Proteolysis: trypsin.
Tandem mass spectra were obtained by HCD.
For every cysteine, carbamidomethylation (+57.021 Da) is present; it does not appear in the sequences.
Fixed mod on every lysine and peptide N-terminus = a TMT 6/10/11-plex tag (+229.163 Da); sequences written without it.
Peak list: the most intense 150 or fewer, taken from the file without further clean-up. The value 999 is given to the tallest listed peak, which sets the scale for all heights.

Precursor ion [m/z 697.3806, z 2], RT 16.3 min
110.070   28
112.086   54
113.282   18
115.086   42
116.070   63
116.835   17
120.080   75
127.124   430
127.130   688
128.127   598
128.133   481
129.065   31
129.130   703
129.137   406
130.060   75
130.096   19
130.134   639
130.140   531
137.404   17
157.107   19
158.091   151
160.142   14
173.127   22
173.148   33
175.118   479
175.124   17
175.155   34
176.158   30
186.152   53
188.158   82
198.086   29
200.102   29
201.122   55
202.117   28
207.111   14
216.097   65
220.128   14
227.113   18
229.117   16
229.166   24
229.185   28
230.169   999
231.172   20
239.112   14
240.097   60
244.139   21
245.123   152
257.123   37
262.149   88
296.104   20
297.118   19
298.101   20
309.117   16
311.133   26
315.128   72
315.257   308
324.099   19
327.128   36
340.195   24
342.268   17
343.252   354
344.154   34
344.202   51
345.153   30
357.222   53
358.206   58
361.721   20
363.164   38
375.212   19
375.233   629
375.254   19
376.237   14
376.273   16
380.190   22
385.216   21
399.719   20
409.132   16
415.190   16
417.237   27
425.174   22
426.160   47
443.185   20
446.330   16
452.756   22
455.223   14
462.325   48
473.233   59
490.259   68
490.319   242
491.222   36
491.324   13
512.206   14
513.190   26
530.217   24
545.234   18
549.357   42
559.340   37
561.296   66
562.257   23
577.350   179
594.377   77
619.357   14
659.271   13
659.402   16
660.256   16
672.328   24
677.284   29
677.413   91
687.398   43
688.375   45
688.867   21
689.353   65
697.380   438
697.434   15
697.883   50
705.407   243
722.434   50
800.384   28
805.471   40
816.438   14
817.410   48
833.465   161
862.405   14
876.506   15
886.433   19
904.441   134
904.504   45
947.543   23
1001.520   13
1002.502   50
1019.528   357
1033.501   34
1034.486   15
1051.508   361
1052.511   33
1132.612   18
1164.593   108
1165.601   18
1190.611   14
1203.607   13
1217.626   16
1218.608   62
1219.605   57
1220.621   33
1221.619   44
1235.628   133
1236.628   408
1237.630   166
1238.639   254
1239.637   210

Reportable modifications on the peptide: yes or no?
No, none.

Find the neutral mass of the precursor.
With 1.00728 as the proton mass, (m/z − 1.00728) × 2 = 1392.747 Da.

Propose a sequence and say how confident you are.
IFSQQADLSR
Chance of being right: 0.99

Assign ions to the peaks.
y1+ = 175.118; y2+ = 262.149; y3+ = 375.233; y4+ = 490.259; y5+ = 561.296; y6+ = 689.353; y7+ = 817.410; y8+ = 904.441; y9+ = 1051.508; b1+ = 343.252; b2+ = 490.319; b3+ = 577.350; b4+ = 705.407; b5+ = 833.465; b6+ = 904.504; b7+ = 1019.528; b8+ = 1132.612; y1-H2O+ = 157.107; y1-NH3+ = 158.091; y2-H2O+ = 244.139; y2-NH3+ = 245.123; y3-H2O+ = 357.222; y3-NH3+ = 358.206; y4-NH3+ = 473.233; y6-NH3+ = 672.328; y7-NH3+ = 800.384; y8-H2O+ = 886.433; y9-H2O+ = 1033.501; y9-NH3+ = 1034.486; b3-H2O+ = 559.340; b4-H2O+ = 687.398; b5-NH3+ = 816.438; b7-H2O+ = 1001.520; b7-NH3+ = 1002.502; a1+ = 315.257; a2+ = 462.325; a3+ = 549.357; a4+ = 677.413; a5+ = 805.471; a6+ = 876.506; precursor-H2O++ = 688.375; precursor-NH3++ = 688.867; precursor++ = 697.380; int(LS-CO) = 173.127; int(SQ-H2O) = 198.086; int(QA) = 200.102; int(LS) = 201.122; int(SQ) = 216.097; int(DL) = 229.117; int(QQ) = 257.123; int(QAD) = 315.128; int(SQQ) = 344.154; int(FSQ-H2O) = 345.153; int(FSQ) = 363.164; int(SQQA) = 415.190; int(QQAD) = 443.185; int(FSQQ) = 491.222; immonium R-NH3 = 112.086; immonium F = 120.080; intact tag = 230.169; reporter = 127.124; reporter = 127.130; reporter = 128.127; reporter = 128.133; reporter = 129.130; reporter = 129.137; reporter = 130.134; reporter = 130.140; intact tag M+1 = 231.172; y3+ M+1 = 376.237; b2+ M+1 = 491.324; precursor++ M+1 = 697.883; y9+ M+1 = 1052.511

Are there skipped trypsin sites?
No.